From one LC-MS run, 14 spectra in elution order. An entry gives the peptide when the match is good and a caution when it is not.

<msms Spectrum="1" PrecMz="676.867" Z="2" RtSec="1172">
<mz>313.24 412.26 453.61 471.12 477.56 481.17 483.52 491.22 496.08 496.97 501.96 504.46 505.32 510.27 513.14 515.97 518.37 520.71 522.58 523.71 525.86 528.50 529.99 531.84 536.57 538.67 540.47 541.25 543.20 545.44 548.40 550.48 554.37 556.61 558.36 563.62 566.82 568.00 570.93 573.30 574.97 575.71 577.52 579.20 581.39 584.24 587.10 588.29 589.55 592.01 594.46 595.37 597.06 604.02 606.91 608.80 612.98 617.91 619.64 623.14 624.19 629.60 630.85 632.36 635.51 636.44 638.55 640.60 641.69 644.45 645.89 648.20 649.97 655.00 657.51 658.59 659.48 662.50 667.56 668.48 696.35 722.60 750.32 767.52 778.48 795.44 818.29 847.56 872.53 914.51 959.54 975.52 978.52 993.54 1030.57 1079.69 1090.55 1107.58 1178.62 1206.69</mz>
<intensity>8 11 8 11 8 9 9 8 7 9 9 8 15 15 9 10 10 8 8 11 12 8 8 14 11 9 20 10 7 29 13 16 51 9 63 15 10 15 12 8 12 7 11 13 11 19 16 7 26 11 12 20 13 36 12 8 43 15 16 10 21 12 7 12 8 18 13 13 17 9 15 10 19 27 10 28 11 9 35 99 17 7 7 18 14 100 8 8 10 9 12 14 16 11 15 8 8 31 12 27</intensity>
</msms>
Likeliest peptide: KH[Carbamidomethyl]ASSQVPTNVK (moderate, 65%); alternatively [Carbamidomethyl]-KHASSQVPTNVK (very low, 5%)
The doubt is over which residue is modified.
Annotated peaks for the leading candidate:
- 481.17: b4+
- 515.97: y10++
- 554.37: b10++
- 558.36: y5+
- 604.02: b11++ or y11-H2O++
- 612.98: y11++
- 657.51: y6+
- 667.56: prec-H2O++
- 696.35: b6+
- 795.44: b7+
- 872.53: y8+
- 959.54: y9+
- 975.52: b9-H2O+
- 993.54: b9+
- 1030.57: y10+
- 1090.55: b10-NH3+
- 1107.58: b10+
- 1206.69: b11+

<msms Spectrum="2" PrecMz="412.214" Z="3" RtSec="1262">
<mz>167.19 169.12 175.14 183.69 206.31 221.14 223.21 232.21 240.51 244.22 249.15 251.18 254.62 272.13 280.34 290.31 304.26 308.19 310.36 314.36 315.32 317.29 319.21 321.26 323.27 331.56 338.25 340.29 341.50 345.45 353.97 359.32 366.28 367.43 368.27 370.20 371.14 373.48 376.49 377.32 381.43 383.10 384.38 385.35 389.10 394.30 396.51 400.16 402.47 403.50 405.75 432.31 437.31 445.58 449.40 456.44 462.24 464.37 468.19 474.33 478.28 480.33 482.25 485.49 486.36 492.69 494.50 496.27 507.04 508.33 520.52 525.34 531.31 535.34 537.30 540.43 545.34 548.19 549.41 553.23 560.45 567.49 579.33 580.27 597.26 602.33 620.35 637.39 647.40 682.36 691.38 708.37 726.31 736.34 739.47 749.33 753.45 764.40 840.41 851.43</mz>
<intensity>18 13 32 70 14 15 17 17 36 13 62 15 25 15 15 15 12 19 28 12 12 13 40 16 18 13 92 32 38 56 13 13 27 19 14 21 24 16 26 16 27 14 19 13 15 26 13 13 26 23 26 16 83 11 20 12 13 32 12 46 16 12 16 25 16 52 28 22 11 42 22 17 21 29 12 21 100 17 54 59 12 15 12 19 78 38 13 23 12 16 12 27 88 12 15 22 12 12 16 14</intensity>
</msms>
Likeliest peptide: no peptide assigned

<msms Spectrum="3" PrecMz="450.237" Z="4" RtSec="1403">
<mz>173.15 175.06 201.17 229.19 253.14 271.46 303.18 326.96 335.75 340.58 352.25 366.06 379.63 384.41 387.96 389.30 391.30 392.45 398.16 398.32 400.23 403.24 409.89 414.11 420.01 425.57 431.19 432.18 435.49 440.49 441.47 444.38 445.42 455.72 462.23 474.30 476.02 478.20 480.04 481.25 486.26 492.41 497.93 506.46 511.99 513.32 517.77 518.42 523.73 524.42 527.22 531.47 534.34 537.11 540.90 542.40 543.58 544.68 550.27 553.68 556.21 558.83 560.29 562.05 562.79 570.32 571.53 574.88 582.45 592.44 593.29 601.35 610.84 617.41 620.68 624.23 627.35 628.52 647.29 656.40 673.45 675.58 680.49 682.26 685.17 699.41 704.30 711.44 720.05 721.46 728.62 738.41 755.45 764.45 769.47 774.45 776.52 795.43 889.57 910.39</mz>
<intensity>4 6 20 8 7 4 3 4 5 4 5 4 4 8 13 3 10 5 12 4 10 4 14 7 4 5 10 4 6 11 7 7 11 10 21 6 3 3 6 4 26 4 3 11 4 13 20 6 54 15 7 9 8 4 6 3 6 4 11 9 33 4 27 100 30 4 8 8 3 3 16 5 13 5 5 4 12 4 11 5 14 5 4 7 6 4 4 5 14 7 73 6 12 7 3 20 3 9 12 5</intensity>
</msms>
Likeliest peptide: IDLSERGHDTLEQKR at M+1 (very high, 99%)
Annotated peaks:
- 175.06: y1+
- 201.17: a2+
- 229.19: b2+
- 303.18: y2+
- 387.96: y6++
- 431.19: y3+
- 445.42: y7++
- 486.26: y12+++
- 523.73: y13+++
- 556.21: y14-H2O+++
- 560.29: y4+
- 562.05: y14+++
- 562.79: b10++
- 673.45: y5+
- 728.62: y12++
- 774.45: y6+
- 889.57: y7+

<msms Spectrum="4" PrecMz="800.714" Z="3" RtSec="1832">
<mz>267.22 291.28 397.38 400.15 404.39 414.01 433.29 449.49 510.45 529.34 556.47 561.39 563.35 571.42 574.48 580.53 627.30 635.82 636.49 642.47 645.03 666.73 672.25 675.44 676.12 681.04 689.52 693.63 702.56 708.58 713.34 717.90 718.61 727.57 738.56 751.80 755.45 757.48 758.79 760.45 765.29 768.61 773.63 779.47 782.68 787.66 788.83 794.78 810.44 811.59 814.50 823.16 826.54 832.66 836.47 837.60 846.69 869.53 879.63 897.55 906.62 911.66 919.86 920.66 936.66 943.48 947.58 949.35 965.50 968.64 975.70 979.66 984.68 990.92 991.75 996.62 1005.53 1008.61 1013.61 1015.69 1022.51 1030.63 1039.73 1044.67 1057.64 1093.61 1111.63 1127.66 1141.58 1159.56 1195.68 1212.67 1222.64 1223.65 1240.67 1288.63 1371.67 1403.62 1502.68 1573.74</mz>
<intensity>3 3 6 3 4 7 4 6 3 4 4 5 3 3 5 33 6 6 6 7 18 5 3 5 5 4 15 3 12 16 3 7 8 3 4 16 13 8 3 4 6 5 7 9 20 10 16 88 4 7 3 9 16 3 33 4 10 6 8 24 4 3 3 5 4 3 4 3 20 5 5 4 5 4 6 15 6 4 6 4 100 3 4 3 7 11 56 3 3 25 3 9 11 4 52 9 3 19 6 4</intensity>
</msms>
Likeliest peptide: QRDELLAAVDEHGEGAFQREE at M+1 (very high, 98%)
Annotated peaks:
- 267.22: b2-H2O+
- 400.15: b3+
- 433.29: y3+
- 529.34: b4+
- 556.47: b10++
- 561.39: y4+
- 580.53: y10++
- 642.47: b5+
- 645.03: y11++
- 689.52: b12++
- 702.56: y12++
- 708.58: b19+++ or y5+
- 717.90: b13++
- 751.80: y13++ or b20+++
- 755.45: b6+
- 779.47: y6+
- 782.68: b14++
- 787.66: y14++
- 794.78: prec-H2O+++
- 823.16: y15++
- 826.54: b7+
- 836.47: y7+
- 837.60: y7+ 13C
- 846.69: b16++
- 897.55: b8+
- 947.58: y8-H2O+
- 965.50: y8+
- 996.62: b9+
- 1022.51: y9+
- 1093.61: b10-H2O+
- 1111.63: b10+
- 1141.58: y10-H2O+
- 1159.56: y10+
- 1212.67: a11+
- 1222.64: b11-H2O+
- 1240.67: b11+
- 1288.63: y11+
- 1403.62: y12+
- 1502.68: y13+
- 1573.74: y14+

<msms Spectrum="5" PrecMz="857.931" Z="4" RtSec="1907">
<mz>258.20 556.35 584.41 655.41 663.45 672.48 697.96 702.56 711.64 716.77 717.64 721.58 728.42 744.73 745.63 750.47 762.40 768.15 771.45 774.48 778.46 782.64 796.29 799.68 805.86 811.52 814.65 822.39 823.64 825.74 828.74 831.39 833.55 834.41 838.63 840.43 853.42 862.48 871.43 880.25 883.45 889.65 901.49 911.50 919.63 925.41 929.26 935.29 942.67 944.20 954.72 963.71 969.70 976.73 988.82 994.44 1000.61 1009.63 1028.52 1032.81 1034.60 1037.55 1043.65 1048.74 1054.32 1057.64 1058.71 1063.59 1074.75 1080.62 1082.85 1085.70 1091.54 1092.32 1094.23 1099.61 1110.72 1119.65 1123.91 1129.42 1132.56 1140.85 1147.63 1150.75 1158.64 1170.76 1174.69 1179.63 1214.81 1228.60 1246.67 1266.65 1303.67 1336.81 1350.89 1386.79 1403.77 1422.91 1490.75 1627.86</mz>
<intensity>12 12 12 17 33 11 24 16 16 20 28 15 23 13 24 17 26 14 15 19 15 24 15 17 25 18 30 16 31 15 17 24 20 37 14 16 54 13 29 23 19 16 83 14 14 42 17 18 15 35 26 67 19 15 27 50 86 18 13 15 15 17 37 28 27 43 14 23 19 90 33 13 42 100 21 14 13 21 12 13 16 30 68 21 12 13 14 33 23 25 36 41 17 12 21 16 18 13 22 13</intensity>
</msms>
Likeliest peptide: LGYLHATDEFVGQAGKLHSHSVSC[Carbamidomethyl]AVNFVQR at M+1 (very high, 99%)
Annotated peaks:
- 556.35: a5+
- 584.41: b5+
- 655.41: b6+
- 663.45: y5+
- 702.56: y12++
- 728.42: y20+++ or a7+
- 762.40: y6+
- 771.45: b15-H2O++
- 814.65: y14++
- 833.55: y7+
- 925.41: y25+++
- 935.29: y16++
- 963.71: y17++
- 969.70: b18++
- 1000.61: b9+
- 1080.62: y9+
- 1091.54: y20++
- 1119.65: a10+
- 1147.63: b10+
- 1174.69: b22++
- 1179.63: y10+
- 1214.81: y22++
- 1246.67: b11+
- 1266.65: y11+
- 1303.67: b12+
- 1336.81: y24++
- 1403.77: y12+
- 1422.91: y26++
- 1490.75: y13+
- 1627.86: y14+

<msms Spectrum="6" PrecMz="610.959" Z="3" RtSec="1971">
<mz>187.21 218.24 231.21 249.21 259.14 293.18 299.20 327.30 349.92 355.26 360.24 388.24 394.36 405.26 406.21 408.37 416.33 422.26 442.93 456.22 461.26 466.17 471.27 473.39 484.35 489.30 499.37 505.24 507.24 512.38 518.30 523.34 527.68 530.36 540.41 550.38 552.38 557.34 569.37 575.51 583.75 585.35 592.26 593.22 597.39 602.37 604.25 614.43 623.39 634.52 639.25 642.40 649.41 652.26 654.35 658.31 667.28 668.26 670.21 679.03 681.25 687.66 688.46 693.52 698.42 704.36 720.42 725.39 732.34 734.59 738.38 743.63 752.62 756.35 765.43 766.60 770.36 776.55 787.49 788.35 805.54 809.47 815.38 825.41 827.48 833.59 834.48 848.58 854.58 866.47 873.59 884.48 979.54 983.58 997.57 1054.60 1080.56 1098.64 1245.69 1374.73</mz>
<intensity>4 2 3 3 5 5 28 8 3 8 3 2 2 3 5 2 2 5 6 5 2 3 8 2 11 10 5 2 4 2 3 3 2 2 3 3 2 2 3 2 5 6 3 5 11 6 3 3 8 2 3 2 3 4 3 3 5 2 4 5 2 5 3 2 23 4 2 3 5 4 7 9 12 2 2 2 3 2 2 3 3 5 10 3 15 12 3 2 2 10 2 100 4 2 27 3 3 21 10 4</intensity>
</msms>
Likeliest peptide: YYEEFTIGETIEHAK at M+1 (very high, 99%)
Annotated peaks:
- 218.24: y2+
- 299.20: a2+ or y5++
- 327.30: b2+ or y9-H2O+++
- 355.26: y3+
- 456.22: b3+
- 484.35: y4+
- 499.37: y9++
- 585.35: b4+
- 597.39: y5+
- 623.39: y11++
- 698.42: y6+
- 732.34: b5+
- 743.63: y13-H2O++
- 752.62: y13++
- 815.38: b6-H2O+
- 827.48: y7+
- 833.59: b14-H2O++
- 866.47: y8-H2O+
- 884.48: y8+
- 997.57: y9+
- 1098.64: y10+
- 1245.69: y11+
- 1374.73: y12+

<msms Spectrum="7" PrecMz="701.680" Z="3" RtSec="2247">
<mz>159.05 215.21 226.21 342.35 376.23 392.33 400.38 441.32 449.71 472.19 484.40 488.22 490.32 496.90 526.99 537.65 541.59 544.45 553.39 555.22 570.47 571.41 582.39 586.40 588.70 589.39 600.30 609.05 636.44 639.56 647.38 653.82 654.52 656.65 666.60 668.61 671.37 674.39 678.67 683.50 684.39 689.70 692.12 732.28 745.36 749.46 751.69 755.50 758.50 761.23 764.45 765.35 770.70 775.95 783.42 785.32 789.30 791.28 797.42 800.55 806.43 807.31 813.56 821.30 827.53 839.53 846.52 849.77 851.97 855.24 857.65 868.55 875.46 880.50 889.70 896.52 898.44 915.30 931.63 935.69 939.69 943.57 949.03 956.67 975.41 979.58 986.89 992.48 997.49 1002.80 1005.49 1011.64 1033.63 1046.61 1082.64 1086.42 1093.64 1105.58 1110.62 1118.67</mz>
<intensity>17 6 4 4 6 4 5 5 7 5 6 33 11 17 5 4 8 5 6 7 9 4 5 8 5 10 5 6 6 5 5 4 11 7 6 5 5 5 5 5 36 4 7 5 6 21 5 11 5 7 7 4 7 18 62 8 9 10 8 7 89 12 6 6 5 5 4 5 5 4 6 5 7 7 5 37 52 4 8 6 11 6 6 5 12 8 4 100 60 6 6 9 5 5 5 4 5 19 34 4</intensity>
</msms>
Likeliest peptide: VDPKDVEDVIWGC[Carbamidomethyl]VNQTK at M+1 (very high, 99%)
Annotated peaks:
- 159.05: immonium W
- 215.21: b2+
- 376.23: y3+
- 490.32: y4+
- 496.90: y8++
- 553.39: y9++
- 555.22: b5+
- 589.39: y5+
- 654.52: b6+
- 749.46: y6+
- 755.50: a7+
- 783.42: b7+
- 806.43: y7+
- 807.31: y7+ 13C
- 898.44: b8+
- 975.41: y8-NH3+
- 979.58: b9-H2O+
- 992.48: y8+
- 997.49: b9+
- 1105.58: y9+
- 1110.62: b10+

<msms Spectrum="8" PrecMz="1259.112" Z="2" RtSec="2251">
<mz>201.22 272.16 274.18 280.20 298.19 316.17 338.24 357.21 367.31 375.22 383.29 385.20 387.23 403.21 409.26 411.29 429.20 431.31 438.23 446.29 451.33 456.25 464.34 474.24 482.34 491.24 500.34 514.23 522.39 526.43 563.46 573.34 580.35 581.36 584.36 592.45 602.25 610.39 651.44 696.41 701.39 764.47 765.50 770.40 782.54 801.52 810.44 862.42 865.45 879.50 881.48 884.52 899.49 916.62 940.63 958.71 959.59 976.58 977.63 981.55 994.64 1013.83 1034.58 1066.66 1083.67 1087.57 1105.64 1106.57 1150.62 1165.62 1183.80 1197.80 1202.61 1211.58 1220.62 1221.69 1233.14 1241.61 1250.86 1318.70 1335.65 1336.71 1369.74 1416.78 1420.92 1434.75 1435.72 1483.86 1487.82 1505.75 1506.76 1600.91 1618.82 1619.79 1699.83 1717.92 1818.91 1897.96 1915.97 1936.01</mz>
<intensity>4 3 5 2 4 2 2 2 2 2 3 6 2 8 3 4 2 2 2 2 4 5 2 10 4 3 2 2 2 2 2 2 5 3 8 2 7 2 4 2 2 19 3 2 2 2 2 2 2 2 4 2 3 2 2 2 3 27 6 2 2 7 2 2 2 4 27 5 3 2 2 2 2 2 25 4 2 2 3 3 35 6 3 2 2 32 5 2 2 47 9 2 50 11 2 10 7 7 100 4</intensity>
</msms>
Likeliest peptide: SDAEAQPTVLAVDDEPDLAELYR (high, 90%)
Annotated peaks:
- 274.18: b3+
- 338.24: y2+
- 375.22: a4+
- 385.20: b4-H2O+
- 403.21: b4+
- 451.33: y3+
- 456.25: b5-H2O+
- 474.24: b5+
- 580.35: y4+
- 584.36: b6-H2O+
- 602.25: b6+
- 651.44: y5+
- 764.47: y6+
- 765.50: y6+ 13C
- 879.50: y7+
- 881.48: b9-H2O+
- 899.49: b9+
- 959.59: y8-NH3+
- 976.58: y8+
- 977.63: y8+ 13C
- 1083.67: b11+
- 1087.57: y9-H2O+
- 1105.64: y9+
- 1106.57: y9+ 13C
- 1165.62: b12-NH3+
- 1202.61: y10-H2O+
- 1220.62: y10+
- 1221.69: y10+ 13C
- 1318.70: y11-NH3+
- 1335.65: y11+
- 1336.71: y11+ 13C
- 1434.75: y12+
- 1435.72: y12+ 13C
- 1505.75: y13+
- 1506.76: y13+ 13C
- 1618.82: y14+
- 1619.79: y14+ 13C
- 1717.92: y15+
- 1818.91: y16+
- 1897.96: y17-H2O+
- 1915.97: y17+

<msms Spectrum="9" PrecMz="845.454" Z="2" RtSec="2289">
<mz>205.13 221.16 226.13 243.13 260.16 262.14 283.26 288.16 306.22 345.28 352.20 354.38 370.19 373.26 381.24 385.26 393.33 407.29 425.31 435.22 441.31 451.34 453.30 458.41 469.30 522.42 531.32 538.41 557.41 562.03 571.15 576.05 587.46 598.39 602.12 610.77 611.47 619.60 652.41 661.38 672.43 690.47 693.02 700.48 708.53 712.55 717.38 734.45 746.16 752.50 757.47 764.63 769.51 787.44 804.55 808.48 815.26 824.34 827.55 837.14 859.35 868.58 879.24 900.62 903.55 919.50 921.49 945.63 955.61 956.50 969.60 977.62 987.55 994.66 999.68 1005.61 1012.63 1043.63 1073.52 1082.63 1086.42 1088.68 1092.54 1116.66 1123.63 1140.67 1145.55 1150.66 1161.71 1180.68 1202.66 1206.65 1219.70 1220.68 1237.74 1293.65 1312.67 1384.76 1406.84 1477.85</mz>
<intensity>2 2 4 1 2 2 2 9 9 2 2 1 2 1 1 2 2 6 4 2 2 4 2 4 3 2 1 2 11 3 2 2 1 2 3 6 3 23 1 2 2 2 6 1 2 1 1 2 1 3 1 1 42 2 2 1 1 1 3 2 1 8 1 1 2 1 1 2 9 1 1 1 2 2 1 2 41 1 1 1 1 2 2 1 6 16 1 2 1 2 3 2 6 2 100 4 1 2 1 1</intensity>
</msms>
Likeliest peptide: no reliable match

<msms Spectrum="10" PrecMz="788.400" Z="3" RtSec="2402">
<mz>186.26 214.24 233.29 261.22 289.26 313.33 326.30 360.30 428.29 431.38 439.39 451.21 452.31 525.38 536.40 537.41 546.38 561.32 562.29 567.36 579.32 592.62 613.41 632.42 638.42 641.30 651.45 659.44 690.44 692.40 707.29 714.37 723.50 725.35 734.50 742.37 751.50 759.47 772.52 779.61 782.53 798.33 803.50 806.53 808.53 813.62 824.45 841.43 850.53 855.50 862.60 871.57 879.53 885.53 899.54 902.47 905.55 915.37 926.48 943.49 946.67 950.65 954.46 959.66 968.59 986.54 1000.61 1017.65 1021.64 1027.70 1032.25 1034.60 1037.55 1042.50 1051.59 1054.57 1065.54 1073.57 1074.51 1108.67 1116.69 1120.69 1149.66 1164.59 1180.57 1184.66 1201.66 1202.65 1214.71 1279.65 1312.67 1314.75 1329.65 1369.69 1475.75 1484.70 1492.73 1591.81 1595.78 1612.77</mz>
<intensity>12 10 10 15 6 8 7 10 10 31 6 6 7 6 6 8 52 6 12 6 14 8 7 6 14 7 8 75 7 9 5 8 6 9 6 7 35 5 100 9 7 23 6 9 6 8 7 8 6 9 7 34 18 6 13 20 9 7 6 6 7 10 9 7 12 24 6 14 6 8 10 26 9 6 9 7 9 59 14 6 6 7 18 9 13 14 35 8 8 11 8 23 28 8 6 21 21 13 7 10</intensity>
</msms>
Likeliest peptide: NVVDPLIQN[Deamidated]GYDYVIIDAAGGR (high, 95%)
Annotated peaks:
- 186.26: a2+
- 214.24: b2+ or y2-H2O+
- 289.26: y3+
- 313.33: b3+
- 360.30: y4+
- 428.29: b4+
- 431.38: y5+
- 525.38: b5+
- 546.38: y6+
- 638.42: b6+
- 641.30: y7-H2O+
- 659.44: y7+
- 723.50: a7+
- 751.50: b7+
- 772.52: y8+
- 862.60: b8-NH3+
- 871.57: y9+
- 879.53: b8+
- 959.66: y18-H2O++
- 968.59: y18++
- 1034.60: y10+
- 1051.59: b10+
- 1149.66: y11+
- 1214.71: b11+
- 1312.67: y12+
- 1329.65: b12+
- 1369.69: y13+
- 1475.75: b13-NH3+
- 1484.70: y14+
- 1492.73: b13+
- 1591.81: b14+
- 1595.78: y15-NH3+
- 1612.77: y15+

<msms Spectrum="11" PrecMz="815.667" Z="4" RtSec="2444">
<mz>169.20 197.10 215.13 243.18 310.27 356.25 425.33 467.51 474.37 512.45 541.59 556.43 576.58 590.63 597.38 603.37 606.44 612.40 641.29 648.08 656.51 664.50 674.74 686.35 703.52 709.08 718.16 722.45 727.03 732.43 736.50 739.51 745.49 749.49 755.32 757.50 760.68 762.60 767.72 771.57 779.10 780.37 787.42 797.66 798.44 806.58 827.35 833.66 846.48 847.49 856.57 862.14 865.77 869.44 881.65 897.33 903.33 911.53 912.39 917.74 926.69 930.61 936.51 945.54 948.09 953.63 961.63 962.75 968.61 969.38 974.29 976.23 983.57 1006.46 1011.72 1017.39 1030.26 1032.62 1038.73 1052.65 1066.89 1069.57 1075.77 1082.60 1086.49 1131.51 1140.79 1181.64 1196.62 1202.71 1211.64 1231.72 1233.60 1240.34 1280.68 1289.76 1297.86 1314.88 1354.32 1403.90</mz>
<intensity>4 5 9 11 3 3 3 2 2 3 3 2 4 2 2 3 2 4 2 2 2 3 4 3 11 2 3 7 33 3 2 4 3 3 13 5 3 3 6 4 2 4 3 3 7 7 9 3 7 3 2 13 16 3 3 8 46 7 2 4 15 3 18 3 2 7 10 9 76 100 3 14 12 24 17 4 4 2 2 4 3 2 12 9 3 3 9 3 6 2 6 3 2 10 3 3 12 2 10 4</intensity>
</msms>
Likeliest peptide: ELLPVLDSLEKAVESTEGHEVHNEEVVTR at M+1 (very high, 99%)
Annotated peaks:
- 215.13: a2+
- 243.18: b2+
- 356.25: b3+
- 474.37: y4+
- 603.37: y5+
- 703.52: y12++
- 732.43: y6+
- 780.37: b7+
- 827.35: y22+++
- 846.48: y7+
- 847.49: y7+ 13C
- 862.14: y15++
- 865.77: y23+++
- 903.33: y24+++
- 926.69: y16++
- 936.51: y25+++
- 968.61: y26+++
- 976.23: y17++
- 983.57: y8+
- 1006.46: y27+++
- 1011.72: y18++
- 1075.77: y19++
- 1082.60: y9+
- 1196.62: y21++
- 1211.64: y10+
- 1240.34: y22++
- 1297.86: y23++
- 1354.32: y24++
- 1403.90: y25++

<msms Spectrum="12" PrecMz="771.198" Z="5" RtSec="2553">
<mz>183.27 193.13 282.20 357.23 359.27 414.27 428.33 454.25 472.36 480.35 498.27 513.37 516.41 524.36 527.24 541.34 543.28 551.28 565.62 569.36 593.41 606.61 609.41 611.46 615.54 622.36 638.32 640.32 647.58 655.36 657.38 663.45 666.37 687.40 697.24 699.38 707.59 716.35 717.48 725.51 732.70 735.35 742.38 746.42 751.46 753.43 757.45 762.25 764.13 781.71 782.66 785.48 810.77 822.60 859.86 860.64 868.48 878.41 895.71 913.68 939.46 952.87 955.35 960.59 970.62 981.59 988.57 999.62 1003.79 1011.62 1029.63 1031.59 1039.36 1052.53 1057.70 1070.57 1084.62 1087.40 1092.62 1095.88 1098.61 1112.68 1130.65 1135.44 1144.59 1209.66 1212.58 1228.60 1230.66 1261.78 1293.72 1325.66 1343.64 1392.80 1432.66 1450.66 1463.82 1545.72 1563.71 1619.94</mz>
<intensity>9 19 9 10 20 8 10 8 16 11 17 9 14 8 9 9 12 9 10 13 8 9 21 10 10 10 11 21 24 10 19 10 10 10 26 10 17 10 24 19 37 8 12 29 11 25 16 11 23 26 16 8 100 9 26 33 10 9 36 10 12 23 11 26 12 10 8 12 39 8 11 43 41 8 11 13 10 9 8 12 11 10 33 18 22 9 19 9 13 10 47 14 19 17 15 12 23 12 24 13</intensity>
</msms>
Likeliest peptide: GYDGTASFVHGDAATLPIATDAVGVAVYVATLHHLPSR at M+2 (very high, 99%)
Annotated peaks:
- 193.13: a2+
- 359.27: y3+
- 454.25: y4-H2O+
- 472.36: y4+
- 516.41: y9++
- 609.41: y5+
- 647.58: y11++
- 732.70: y13++
- 746.42: y6+
- 810.77: y15++
- 895.71: y17++
- 960.59: y8+
- 1003.79: y19++
- 1031.59: y9+
- 1039.36: y20++
- 1057.70: b22-H2O++
- 1092.62: b11+
- 1112.68: y10-H2O+
- 1130.65: y10+
- 1144.59: b24++ or y22++
- 1293.72: y11+
- 1392.80: y12+
- 1432.66: b15-H2O+
- 1450.66: b15+
- 1463.82: y13+
- 1545.72: b16-H2O+
- 1563.71: b16+
- 1619.94: y15+

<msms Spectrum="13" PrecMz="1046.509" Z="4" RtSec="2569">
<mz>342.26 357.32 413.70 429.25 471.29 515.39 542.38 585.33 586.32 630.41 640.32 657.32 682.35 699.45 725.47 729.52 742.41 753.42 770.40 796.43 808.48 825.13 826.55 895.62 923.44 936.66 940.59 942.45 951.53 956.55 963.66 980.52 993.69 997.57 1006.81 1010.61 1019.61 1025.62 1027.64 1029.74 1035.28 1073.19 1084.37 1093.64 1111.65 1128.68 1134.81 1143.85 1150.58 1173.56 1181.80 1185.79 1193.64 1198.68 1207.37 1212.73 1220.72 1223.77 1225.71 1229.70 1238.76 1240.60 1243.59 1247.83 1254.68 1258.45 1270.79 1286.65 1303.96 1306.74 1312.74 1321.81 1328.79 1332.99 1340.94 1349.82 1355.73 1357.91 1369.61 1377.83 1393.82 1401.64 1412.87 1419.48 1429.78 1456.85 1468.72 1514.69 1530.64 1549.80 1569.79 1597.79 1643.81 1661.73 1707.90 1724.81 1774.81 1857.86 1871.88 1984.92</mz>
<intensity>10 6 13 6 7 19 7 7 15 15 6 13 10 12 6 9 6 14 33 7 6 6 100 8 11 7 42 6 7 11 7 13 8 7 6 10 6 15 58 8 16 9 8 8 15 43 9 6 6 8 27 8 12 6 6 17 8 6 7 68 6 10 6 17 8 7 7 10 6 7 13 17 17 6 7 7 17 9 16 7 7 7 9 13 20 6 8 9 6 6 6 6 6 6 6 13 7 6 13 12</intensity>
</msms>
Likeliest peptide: IDLAGDNAPIMEDIGSSIAEHND[Methyl]DFVTVTTSNPVDLLNR (low, 40%); alternatively IDLAGDNAPIMEDIGSSIAEHNDD[Methyl]FVTVTTSNPVDLLNR (very low, 35%); alternatively IDLAGDNAPIMEDIGSSIAE[Methyl]HNDDFVTVTTSNPVDLLNR (very low, 10%)
The doubt is over which residue is modified.
Annotated peaks for the leading candidate:
- 342.26: b3+
- 515.39: y4+
- 585.33: b6+
- 630.41: y5+
- 682.35: b7-NH3+
- 699.45: b7+
- 729.52: y6+
- 742.41: a8+
- 753.42: b8-NH3+
- 770.40: b8+
- 808.48: y7-H2O+
- 826.55: y7+
- 940.59: y8+
- 942.45: b19++
- 980.52: b10+
- 1010.61: y9-NH3+
- 1027.64: y9+
- 1093.64: b11-H2O+
- 1111.65: b11+
- 1128.68: y10+
- 1150.58: y20++
- 1212.73: y11-NH3+
- 1229.70: y11+
- 1240.60: b12+
- 1254.68: b24++
- 1328.79: y12+
- 1355.73: b13+
- 1377.83: b26++
- 1412.87: y13-NH3+
- 1429.78: y13+
- 1468.72: b14+
- 1569.79: b30-H2O++

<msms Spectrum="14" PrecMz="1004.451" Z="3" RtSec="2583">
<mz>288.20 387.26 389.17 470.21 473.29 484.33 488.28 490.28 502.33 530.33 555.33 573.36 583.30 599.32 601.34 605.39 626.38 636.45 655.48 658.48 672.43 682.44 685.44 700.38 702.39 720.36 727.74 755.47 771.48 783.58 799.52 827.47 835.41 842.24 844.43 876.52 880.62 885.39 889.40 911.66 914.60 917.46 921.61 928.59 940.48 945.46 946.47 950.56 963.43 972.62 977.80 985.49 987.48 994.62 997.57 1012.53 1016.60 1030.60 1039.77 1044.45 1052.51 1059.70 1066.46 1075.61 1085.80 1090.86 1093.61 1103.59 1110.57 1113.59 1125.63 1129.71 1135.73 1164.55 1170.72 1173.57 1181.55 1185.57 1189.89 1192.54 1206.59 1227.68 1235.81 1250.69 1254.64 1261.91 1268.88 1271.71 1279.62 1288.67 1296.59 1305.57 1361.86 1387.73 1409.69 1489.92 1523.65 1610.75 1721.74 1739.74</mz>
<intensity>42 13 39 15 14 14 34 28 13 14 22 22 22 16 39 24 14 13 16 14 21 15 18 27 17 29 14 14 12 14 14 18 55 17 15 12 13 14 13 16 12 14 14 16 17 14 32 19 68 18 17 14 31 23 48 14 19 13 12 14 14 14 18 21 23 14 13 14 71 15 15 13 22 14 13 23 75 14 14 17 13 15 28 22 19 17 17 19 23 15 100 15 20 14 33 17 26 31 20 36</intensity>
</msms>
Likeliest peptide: [Carbamidomethyl]-TDDVLVTADWVESNLDAFQDDDSDLR (low, 55%); alternatively TD[Carbamidomethyl]DVLVTADWVESNLDAFQDDDSDLR (very low, 10%); alternatively TDD[Carbamidomethyl]VLVTADWVESNLDAFQDDDSDLR (very low, 10%)
The doubt is over which residue is modified.
Annotated peaks for the leading candidate:
- 288.20: y2+
- 389.17: b3+
- 470.21: b4-H2O+
- 473.29: y4-NH3+
- 488.28: b4+
- 490.28: y4+
- 573.36: a5+
- 583.30: b5-H2O+
- 601.34: b5+
- 605.39: y5+
- 672.43: a6+
- 700.38: b6+
- 702.39: y6-H2O+
- 720.36: y6+
- 835.41: y7+
- 945.46: y8-H2O+
- 963.43: y8+
- 987.48: b9+
- 1110.57: y9+
- 1164.55: y10-NH3+
- 1173.57: b10+
- 1181.55: y10+
- 1254.64: b11-H2O+
- 1296.59: y11+
- 1409.69: y12+
- 1523.65: y13+
- 1610.75: y14+
- 1739.74: y15+

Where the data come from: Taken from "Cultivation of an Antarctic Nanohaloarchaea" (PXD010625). Sample details: run type: fraction series; organism: Candidatus Nanohaloarchaeum antarcticus with Halorubrum lacusprofundi (enrichment co-culture); material: cells (whole cell protein extract); extract: SDS-PAGE gel slice, in-gel trypsin digest; fraction: gel slice below 52 kDa. The proteins had been digested by trypsin. Instrument for these spectra: Orbitrap Fusion Lumos. Fragments were measured at unit resolution, so match them within 0.5 m/z.